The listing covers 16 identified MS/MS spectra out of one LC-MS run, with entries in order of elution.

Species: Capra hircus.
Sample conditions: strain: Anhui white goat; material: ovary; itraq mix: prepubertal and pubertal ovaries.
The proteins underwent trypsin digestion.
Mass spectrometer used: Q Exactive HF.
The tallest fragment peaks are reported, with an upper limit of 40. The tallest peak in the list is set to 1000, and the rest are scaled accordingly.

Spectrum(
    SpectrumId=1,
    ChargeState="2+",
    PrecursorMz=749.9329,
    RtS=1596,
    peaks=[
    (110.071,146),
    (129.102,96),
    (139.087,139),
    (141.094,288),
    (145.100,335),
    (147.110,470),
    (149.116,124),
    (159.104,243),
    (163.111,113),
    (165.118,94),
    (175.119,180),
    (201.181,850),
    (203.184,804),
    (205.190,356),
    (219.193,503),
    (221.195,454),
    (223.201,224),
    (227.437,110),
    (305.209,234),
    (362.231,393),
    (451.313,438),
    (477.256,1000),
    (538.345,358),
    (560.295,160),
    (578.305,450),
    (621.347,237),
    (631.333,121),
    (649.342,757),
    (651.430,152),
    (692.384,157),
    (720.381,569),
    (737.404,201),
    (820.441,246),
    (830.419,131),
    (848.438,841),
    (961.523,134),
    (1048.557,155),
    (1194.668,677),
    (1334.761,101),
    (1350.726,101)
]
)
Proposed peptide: [iTRAQ8plex]-GDTAAQLSK[iTRAQ8plex] [99%]
Matched intensity: 50%; Backbone bonds with an ion: 8 of 8; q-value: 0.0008; Measured neutral mass: 1497.851 Da
Labelled peaks: tag ion 305.209; b(1) 362.231; y(1) 451.313; b(2) 477.256; y(2) 538.345; b(3)-H2O 560.295; b(3) 578.305; a(4) 621.347; b(4)-H2O 631.333; b(4) 649.342; y(3) 651.430; a(5) 692.384; b(5) 720.381; a(6) 820.441; b(6)-H2O 830.419; b(6) 848.438; b(7) 961.523; b(8) 1048.557

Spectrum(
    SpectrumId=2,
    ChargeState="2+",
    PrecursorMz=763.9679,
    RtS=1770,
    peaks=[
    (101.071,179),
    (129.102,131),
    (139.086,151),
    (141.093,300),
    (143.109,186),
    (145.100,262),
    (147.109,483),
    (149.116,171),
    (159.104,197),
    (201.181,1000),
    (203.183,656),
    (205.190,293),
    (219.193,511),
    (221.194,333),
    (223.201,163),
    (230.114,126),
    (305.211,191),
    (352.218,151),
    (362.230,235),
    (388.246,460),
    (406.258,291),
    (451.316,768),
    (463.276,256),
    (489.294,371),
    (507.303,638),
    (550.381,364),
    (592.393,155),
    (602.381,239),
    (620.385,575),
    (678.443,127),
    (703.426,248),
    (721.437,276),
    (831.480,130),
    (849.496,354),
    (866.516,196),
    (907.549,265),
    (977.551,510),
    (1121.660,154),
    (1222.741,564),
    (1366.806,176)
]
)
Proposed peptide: [iTRAQ8plex]-TTITQQVK[iTRAQ8plex] [99%]
Matched intensity: 45%; Backbone bonds with an ion: 7 of 7; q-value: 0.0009; Measured neutral mass: 1525.921 Da
Labelled peaks: immonium Q 101.071; internal-TQ 230.114; tag ion 305.211; b(1) 406.258; y(1) 451.316; b(2)-H2O 489.294; b(2) 507.303; y(2) 550.381; a(3) 592.393; b(3)-H2O 602.381; b(3) 620.385; y(3) 678.443; b(4)-H2O 703.426; b(4) 721.437; b(5)-H2O 831.480; b(5) 849.496; y(5) 907.549; b(6) 977.551

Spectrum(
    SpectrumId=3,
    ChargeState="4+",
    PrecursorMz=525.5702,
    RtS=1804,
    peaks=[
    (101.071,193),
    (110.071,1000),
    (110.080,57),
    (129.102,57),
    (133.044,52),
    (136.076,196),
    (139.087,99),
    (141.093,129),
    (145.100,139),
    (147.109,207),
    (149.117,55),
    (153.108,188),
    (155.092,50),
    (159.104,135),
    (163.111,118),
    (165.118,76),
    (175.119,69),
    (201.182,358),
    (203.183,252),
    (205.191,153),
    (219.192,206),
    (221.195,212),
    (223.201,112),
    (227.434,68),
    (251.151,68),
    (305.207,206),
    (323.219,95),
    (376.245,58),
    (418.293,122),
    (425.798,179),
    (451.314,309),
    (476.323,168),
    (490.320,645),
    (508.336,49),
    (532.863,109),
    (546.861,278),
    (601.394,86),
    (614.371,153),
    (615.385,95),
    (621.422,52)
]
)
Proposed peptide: [iTRAQ8plex]-IK[iTRAQ8plex]ELHQQYK[iTRAQ8plex] [99%]
Matched intensity: 46%; Backbone bonds with an ion: 7 of 8; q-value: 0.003; Measured neutral mass: 2098.252 Da
Labelled peaks: immonium Q 101.071; immonium H 110.071; immonium Y 136.076; b(1) 418.293; b(2)++ 425.798; y(1) 451.314; b(3)++ 490.320; b(4)++ 546.861; y(2) 614.371; b(5)++ 615.385

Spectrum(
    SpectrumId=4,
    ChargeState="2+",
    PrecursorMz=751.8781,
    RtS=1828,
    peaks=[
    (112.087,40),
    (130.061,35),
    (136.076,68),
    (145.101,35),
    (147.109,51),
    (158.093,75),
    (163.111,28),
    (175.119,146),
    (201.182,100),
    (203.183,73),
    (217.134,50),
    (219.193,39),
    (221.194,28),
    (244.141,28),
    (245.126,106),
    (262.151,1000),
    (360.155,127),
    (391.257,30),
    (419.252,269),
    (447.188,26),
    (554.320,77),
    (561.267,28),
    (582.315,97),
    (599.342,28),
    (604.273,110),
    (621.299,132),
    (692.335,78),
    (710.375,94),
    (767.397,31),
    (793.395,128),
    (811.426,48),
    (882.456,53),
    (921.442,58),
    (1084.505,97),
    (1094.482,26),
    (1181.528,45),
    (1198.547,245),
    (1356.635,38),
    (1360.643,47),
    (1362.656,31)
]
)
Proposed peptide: [iTRAQ8plex]-NYQTAPFDSR [99%]
Matched intensity: 72%; Backbone bonds with an ion: 7 of 9; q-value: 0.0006; Measured neutral mass: 1501.742 Da
Labelled peaks: immonium R-NH3 112.087; immonium Y 136.076; y(1)-NH3 158.093; y(1) 175.119; y(2)-H2O 244.141; y(2)-NH3 245.126; y(2) 262.151; y(3)-NH3 360.155; a(1) 391.257; b(1) 419.252; internal-PFDS 447.188; a(2) 554.320; b(2) 582.315; y(5)-NH3 604.273; y(5) 621.299; y(6) 692.335; b(3) 710.375; b(4) 811.426; b(5) 882.456; y(8) 921.442; y(9) 1084.505

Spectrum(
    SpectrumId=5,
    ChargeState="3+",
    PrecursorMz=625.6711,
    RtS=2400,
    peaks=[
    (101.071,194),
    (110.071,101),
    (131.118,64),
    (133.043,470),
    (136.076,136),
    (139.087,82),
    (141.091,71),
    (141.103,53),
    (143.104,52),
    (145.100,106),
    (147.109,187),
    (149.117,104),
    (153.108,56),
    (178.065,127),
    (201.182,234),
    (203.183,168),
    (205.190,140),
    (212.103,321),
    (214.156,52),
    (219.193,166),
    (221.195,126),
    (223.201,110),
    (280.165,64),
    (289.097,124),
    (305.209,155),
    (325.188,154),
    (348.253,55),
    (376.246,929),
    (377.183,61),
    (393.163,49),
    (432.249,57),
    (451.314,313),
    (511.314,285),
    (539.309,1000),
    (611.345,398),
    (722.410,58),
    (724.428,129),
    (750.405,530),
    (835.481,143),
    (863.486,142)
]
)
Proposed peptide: [iTRAQ8plex]-AYPNLC[Carbamidomethyl]QLC[Carbamidomethyl]K[iTRAQ8plex] [99%]
Matched intensity: 67%; Backbone bonds with an ion: 7 of 9; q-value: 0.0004; Measured neutral mass: 1873.991 Da
Labelled peaks: immonium Q 101.071; immonium C(cam) 133.043; immonium Y 136.076; internal-PN 212.103; internal-C[Carbamidomethyl]Q 289.097; tag ion 305.209; a(1) 348.253; b(1) 376.246; y(1) 451.314; a(2) 511.314; b(2) 539.309; y(2) 611.345; a(4) 722.410; y(3) 724.428; b(4) 750.405; b(5) 863.486

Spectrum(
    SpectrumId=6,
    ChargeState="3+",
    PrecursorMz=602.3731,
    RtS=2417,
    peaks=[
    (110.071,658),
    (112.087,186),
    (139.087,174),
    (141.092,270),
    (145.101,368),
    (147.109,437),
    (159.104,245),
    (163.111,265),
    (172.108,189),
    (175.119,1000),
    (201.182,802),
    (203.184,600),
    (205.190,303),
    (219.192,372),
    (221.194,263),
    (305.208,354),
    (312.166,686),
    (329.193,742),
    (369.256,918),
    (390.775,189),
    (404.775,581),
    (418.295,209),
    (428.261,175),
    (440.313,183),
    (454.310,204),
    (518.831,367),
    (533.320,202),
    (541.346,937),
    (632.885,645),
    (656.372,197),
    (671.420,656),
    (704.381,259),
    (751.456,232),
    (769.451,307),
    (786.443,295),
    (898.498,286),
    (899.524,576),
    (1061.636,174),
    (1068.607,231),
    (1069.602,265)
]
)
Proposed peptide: [iTRAQ8plex]-K[iTRAQ8plex]AVELDLVPGR [99%]
Matched intensity: 50%; Backbone bonds with an ion: 9 of 10; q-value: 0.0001; Species: Capra hircus; Measured neutral mass: 1804.097 Da
Labelled peaks: immonium R-NH3 112.087; y(1) 175.119; y(3)-NH3 312.166; y(3) 329.193; b(1)++ 369.256; b(2)++ 404.775; y(4) 428.261; b(3)++ 454.310; b(4)++ 518.831; y(5) 541.346; b(6)++ 632.885; y(6) 656.372; y(7)-H2O 751.456; y(7) 769.451; y(8) 898.498; y(10) 1068.607; y(10) iso1 1069.602

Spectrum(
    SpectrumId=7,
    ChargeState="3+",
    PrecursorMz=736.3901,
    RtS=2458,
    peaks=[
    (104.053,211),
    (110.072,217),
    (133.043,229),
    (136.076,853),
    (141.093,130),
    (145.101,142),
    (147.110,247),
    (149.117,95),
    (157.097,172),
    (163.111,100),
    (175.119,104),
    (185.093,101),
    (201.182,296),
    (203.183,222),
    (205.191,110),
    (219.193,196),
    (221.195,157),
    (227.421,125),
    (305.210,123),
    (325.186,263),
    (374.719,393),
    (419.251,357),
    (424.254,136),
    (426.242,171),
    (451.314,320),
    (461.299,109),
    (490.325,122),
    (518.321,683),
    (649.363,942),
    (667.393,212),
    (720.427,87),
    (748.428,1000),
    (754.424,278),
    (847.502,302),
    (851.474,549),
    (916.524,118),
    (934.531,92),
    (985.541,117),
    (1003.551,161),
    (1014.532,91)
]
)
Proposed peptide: [iTRAQ8plex]-NVMVVSC[Carbamidomethyl]VYPSSEK[iTRAQ8plex] [99%]
Matched intensity: 67%; Backbone bonds with an ion: 11 of 13; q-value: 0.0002; Measured neutral mass: 2206.148 Da
Labelled peaks: immonium M 104.053; immonium C(cam) 133.043; immonium Y 136.076; internal-PS-CO 157.097; internal-PS 185.093; tag ion 305.210; b(1) 419.251; y(5)++ 426.242; y(1) 451.314; a(2) 490.325; b(2) 518.321; b(3) 649.363; y(3) 667.393; b(4) 748.428; y(4) 754.424; b(5) 847.502; y(5) 851.474; b(6)-H2O 916.524; b(6) 934.531; y(6) 1014.532

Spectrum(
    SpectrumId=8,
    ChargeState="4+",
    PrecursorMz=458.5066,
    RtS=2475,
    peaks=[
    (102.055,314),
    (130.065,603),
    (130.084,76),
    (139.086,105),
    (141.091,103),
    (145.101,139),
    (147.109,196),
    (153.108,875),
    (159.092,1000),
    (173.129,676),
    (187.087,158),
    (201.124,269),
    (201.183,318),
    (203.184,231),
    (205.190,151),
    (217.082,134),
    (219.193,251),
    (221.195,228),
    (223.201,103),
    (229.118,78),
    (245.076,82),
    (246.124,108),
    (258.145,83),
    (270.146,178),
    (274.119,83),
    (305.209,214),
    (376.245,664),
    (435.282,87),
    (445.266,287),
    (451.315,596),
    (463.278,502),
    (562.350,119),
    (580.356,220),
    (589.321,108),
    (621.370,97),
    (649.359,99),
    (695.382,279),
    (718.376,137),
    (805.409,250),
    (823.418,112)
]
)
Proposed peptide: [iTRAQ8plex]-ASWSSLSIDEK[iTRAQ8plex] [99%]
Matched intensity: 61%; Backbone bonds with an ion: 7 of 10; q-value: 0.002; Measured neutral mass: 1829.997 Da
Labelled peaks: immonium E 102.055; immonium W 159.092; internal-SL-CO 173.129; internal-SL 201.124; internal-DE-CO 217.082; internal-ID 229.118; internal-DE 245.076; internal-SW-CO 246.124; internal-SW 274.119; tag ion 305.209; b(1) 376.245; a(2) 435.282; b(2)-H2O 445.266; y(1) 451.315; b(2) 463.278; y(2)-H2O 562.350; y(2) 580.356; b(3) 649.359; y(3) 695.382; b(4)-H2O 718.376; b(5)-H2O 805.409; b(5) 823.418

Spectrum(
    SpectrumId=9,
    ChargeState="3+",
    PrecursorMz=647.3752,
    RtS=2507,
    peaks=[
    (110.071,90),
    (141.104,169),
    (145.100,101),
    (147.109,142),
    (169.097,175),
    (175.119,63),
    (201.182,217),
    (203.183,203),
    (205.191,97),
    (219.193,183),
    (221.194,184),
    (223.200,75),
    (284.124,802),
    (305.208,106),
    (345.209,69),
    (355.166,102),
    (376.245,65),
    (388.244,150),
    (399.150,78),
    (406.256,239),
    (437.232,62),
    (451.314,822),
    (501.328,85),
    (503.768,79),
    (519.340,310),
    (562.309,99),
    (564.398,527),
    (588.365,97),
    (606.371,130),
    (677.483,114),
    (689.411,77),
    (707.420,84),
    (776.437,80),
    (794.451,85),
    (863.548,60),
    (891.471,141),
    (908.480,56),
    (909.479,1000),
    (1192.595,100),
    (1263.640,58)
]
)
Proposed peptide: [iTRAQ8plex]-TISTSDPADALIK[iTRAQ8plex] [99%]
Matched intensity: 70%; Backbone bonds with an ion: 11 of 12; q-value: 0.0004; Species: Capra hircus; Measured neutral mass: 1939.104 Da
Labelled peaks: internal-PA 169.097; internal-DPA 284.124; tag ion 305.208; internal-DPAD 399.150; b(1) 406.256; y(1) 451.314; b(2)-H2O 501.328; b(2) 519.340; y(2) 564.398; b(3)-H2O 588.365; b(3) 606.371; y(3) 677.483; b(4)-H2O 689.411; b(4) 707.420; b(5)-H2O 776.437; b(5) 794.451; y(5) 863.548; b(6)-H2O 891.471; b(6) 909.479; b(9) 1192.595; b(10) 1263.640

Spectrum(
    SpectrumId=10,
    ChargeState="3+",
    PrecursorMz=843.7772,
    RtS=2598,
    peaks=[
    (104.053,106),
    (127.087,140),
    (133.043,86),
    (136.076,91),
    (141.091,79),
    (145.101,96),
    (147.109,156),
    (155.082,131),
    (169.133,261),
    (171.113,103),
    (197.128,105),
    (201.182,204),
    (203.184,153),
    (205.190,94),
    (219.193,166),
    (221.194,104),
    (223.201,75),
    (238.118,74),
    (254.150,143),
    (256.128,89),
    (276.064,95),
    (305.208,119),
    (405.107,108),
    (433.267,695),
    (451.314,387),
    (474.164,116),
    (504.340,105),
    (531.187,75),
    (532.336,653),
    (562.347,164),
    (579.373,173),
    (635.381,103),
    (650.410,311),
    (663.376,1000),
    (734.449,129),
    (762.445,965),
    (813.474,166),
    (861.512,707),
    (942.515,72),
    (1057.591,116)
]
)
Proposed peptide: [iTRAQ8plex]-QVMVVPVGPTC[Carbamidomethyl]DEYAQK[iTRAQ8plex] [99%]
Matched intensity: 82%; Backbone bonds with an ion: 10 of 16; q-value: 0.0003; Measured neutral mass: 2528.310 Da
Labelled peaks: immonium M 104.053; internal-GP-CO 127.087; immonium C(cam) 133.043; immonium Y 136.076; internal-GP 155.082; internal-VP-CO 169.133; internal-VP 197.128; internal-GPT-H2O 238.118; internal-PVG 254.150; internal-GPT 256.128; internal-C[Carbamidomethyl]D 276.064; internal-C[Carbamidomethyl]DE 405.107; b(1) 433.267; y(1) 451.314; internal-PTC[Carbamidomethyl]D 474.164; a(2) 504.340; b(2) 532.336; y(2)-NH3 562.347; y(2) 579.373; a(3) 635.381; y(3) 650.410; b(3) 663.376; a(4) 734.449; b(4) 762.445; y(4) 813.474; b(5) 861.512; y(5) 942.515

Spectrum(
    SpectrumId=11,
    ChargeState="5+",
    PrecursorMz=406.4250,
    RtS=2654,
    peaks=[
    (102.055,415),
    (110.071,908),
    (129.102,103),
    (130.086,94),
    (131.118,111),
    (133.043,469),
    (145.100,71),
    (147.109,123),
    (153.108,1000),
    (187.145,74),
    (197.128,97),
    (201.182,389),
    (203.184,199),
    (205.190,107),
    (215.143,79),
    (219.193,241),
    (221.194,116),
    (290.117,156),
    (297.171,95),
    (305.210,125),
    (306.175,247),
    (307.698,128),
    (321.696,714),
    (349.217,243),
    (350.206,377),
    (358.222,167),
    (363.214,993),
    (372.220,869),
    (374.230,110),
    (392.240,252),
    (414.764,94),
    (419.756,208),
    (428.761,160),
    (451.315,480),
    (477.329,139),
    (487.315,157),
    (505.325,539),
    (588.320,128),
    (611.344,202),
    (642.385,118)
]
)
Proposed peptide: [iTRAQ8plex]-SLHTLFGDELC[Carbamidomethyl]K[iTRAQ8plex] [99%]
Matched intensity: 63%; Backbone bonds with an ion: 8 of 11; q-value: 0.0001; Measured neutral mass: 2027.089 Da
Labelled peaks: immonium E 102.055; immonium H 110.071; immonium C(cam) 133.043; tag ion 305.210; y(2)++ 306.175; b(3)++ 321.696; b(4)-H2O++ 363.214; b(4)++ 372.220; b(1) 392.240; b(5)-H2O++ 419.756; b(5)++ 428.761; y(1) 451.315; a(2) 477.329; b(2)-H2O 487.315; b(2) 505.325; b(8)++ 588.320; y(2) 611.344; b(3) 642.385

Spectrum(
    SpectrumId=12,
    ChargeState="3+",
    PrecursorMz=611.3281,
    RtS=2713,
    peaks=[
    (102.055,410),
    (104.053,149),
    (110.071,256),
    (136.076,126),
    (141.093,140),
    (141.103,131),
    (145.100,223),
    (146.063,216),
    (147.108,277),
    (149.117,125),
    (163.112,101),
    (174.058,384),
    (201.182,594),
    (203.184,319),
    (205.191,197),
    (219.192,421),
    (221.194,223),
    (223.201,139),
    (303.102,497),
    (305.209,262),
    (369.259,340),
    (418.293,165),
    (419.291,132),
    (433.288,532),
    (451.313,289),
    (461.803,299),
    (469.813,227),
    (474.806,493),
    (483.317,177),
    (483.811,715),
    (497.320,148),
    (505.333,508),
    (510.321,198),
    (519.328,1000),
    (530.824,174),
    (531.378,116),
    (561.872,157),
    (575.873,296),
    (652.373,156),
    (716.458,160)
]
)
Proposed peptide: [Acetyl]-MELIQDTSRPPAK[iTRAQ8plex] [90%]
Matched intensity: 26%; Backbone bonds with an ion: 6 of 12; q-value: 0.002; Species: Capra hircus; Measured neutral mass: 1830.962 Da
Labelled peaks: immonium E 102.055; immonium M 104.053; a(1) 146.063; b(1) 174.058; b(2) 303.102; y(1) 451.313; y(2)-NH3 505.333; y(7)++ 530.824; y(9)++ 652.373; y(4) 716.458

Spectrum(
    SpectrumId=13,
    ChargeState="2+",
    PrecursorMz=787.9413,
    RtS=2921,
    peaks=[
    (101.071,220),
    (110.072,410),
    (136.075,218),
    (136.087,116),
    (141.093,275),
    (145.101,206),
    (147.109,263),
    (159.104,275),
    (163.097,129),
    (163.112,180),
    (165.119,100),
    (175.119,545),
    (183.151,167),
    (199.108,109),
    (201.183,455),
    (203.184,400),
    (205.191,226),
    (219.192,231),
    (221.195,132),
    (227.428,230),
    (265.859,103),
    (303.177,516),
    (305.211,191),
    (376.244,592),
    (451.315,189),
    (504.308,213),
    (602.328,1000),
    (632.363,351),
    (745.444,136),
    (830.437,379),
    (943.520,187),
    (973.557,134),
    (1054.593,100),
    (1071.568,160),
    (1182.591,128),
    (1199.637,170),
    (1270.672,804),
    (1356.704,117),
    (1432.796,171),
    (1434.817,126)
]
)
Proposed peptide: [iTRAQ8plex]-AQQLLDAVEQR [99%]
Matched intensity: 46%; Backbone bonds with an ion: 7 of 10; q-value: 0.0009; Measured neutral mass: 1573.868 Da
Labelled peaks: immonium Q 101.071; y(1) 175.119; y(2) 303.177; tag ion 305.211; b(1) 376.244; b(2) 504.308; y(5) 602.328; b(3) 632.363; b(4) 745.444; y(7) 830.437; y(8) 943.520; b(6) 973.557; y(9) 1071.568; y(10)-NH3 1182.591; y(10) 1199.637

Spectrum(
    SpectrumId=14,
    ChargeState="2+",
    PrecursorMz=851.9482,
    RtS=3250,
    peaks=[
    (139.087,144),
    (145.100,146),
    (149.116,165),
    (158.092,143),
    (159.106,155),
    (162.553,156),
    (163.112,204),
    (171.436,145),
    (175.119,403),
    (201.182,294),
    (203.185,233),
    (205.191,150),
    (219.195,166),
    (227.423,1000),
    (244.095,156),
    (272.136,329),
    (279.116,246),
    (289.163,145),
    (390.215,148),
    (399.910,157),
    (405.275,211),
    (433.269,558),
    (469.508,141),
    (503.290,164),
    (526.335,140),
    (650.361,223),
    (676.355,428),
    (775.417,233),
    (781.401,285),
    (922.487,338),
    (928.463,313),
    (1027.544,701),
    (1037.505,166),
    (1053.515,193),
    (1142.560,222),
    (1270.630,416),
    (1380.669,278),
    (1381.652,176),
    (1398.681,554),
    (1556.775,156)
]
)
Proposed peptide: [iTRAQ8plex]-QQDVFMFLTNR [99%]
Matched intensity: 55%; Backbone bonds with an ion: 10 of 10; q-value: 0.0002; Species: Capra hircus; Measured neutral mass: 1701.882 Da
Labelled peaks: y(1)-NH3 158.092; y(1) 175.119; internal-QD 244.095; y(2)-NH3 272.136; internal-FM 279.116; y(2) 289.163; y(3) 390.215; a(1) 405.275; b(1) 433.269; y(4) 503.290; y(5) 650.361; b(3) 676.355; b(4) 775.417; y(6) 781.401; b(5) 922.487; y(7) 928.463; y(8) 1027.544; b(6) 1053.515; y(9) 1142.560; y(10) 1270.630

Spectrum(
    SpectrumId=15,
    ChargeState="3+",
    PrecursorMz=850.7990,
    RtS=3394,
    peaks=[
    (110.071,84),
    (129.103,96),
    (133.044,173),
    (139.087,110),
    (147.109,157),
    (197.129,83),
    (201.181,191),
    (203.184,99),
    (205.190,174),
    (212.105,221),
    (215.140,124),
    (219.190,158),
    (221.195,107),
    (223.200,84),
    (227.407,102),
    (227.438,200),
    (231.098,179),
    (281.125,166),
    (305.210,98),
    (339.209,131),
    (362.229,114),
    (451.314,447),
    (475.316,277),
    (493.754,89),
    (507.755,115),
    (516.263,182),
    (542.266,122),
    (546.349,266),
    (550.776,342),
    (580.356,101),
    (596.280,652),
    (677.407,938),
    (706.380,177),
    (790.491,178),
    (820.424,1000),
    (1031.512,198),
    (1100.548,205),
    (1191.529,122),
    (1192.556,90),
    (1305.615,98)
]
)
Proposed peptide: [iTRAQ8plex]-GLAC[Carbamidomethyl]NPNC[Carbamidomethyl]LITELLPEK[iTRAQ8plex] [99%]
Matched intensity: 52%; Backbone bonds with an ion: 11 of 16; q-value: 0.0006; Species: Capra hircus; Measured neutral mass: 2549.375 Da
Labelled peaks: immonium C(cam) 133.044; internal-TE 231.098; tag ion 305.210; y(3)++ 339.209; b(1) 362.229; y(1) 451.314; b(2) 475.316; b(3) 546.349; y(2) 580.356; y(3) 677.407; b(4) 706.380; y(4) 790.491; b(5) 820.424; b(7) 1031.512; b(8) 1191.529

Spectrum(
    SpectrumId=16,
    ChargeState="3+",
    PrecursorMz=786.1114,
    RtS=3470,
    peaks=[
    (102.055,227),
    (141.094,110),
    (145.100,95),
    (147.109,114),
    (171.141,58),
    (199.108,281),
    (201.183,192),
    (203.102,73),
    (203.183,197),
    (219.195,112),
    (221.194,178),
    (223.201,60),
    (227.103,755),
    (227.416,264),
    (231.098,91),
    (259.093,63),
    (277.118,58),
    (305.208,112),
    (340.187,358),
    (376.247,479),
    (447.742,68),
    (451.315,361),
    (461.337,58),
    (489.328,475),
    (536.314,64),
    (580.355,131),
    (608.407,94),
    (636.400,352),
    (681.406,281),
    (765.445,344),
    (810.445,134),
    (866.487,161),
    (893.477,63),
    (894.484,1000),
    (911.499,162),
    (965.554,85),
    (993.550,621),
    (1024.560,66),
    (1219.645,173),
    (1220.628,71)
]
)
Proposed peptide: [iTRAQ8plex]-ALFEEVPELLTETEK[iTRAQ8plex] [90%]
Matched intensity: 82%; Backbone bonds with an ion: 12 of 14; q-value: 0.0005; Species: Capra hircus; Measured neutral mass: 2355.312 Da
Labelled peaks: immonium E 102.055; internal-PE-CO 199.108; internal-TE-CO 203.102; internal-PE 227.103; internal-TE 231.098; internal-EE 259.093; internal-FE 277.118; tag ion 305.208; internal-PEL 340.187; b(1) 376.247; y(5)-NH3++ 447.742; y(1) 451.315; a(2) 461.337; b(2) 489.328; y(2) 580.355; a(3) 608.407; b(3) 636.400; y(3) 681.406; b(4) 765.445; y(4) 810.445; a(5) 866.487; y(5)-H2O 893.477; b(5) 894.484; y(5) 911.499; a(6) 965.554; b(6) 993.550; b(8) 1219.645